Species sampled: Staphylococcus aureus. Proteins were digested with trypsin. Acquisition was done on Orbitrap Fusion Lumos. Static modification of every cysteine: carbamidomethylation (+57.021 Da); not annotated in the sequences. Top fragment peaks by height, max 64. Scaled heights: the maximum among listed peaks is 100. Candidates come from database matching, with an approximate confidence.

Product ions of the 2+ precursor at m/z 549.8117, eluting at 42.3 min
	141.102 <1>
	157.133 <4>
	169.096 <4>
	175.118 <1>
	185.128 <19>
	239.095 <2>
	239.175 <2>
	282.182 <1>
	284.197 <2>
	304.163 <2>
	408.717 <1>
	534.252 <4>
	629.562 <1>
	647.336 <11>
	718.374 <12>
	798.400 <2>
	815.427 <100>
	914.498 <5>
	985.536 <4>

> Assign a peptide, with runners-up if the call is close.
{"IAVPALTEER": "confident"}

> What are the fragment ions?
815.43: y7
185.13: b2
718.37: y6
647.34: y5
914.50: y8
985.54: y9
534.25: y4
157.13: a2
169.10: int(PA)
304.16: y2
284.20: b3
798.40: y7-NH3
141.10: int(PA-CO)
282.18: int(PAL)
175.12: y1

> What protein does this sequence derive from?
Ribosome-recycling factor (frr, P68786), residues 99 to 108.

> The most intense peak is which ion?
The annotation at m/z 815.427 is y7, which stands for the last 7 residues (PALTEER), charge 1+.

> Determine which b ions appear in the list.
b2 and b3.

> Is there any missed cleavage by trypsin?
Count: 0.